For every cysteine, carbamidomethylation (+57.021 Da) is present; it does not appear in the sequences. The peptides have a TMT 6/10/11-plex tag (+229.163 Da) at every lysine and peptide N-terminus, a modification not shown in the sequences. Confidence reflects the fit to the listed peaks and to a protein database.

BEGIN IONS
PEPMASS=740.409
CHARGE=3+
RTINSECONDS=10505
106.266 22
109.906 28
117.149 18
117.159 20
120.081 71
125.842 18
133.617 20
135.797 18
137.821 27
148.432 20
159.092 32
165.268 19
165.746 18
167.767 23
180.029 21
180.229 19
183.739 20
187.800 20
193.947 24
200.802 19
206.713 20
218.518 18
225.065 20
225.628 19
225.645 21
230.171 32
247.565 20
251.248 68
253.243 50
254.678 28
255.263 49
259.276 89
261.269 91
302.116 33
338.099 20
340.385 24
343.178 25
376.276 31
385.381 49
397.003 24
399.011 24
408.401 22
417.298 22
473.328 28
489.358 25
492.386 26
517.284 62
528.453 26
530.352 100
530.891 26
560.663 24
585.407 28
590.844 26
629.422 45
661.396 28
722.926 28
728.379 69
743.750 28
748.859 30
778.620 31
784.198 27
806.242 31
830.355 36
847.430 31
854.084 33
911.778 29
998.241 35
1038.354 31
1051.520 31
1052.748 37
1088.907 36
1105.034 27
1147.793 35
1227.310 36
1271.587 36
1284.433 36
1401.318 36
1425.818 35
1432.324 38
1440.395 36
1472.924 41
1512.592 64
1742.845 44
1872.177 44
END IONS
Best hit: TADPNTFTVVEWVGPK - probable
Calculated monoisotopic mass: 2218.2040 Da; Matched intensity: 17%; From protein: NAD(P)H oxidase (H2O2-forming) (MGAL_10B090349, A0A8B6GX76); Species: Mytilus galloprovincialis; Neutral mass: 2218.205 Da; Stretches of unproven order: T1-D3, P4-N5, T6-W12
What each peak is: y1 376.276, y2 473.328, y3 530.352, y4 629.422, b3 517.284, b5 728.379, imm F 120.081, imm W 159.092, whole tag 230.171

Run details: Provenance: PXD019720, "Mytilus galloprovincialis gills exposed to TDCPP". The biological source of the sample is Mytilus galloprovincialis. Experimental condition: run type: fraction series; material: gills; mixed conditions: control, solvent control (acetone) and TDCPP 10 µg/L at 7 and 28 days; extract: high pH reversed-phase peptide fraction; fraction: fraction 6. The digestion used trypsin. MS/MS acquired on LTQ Orbitrap Elite.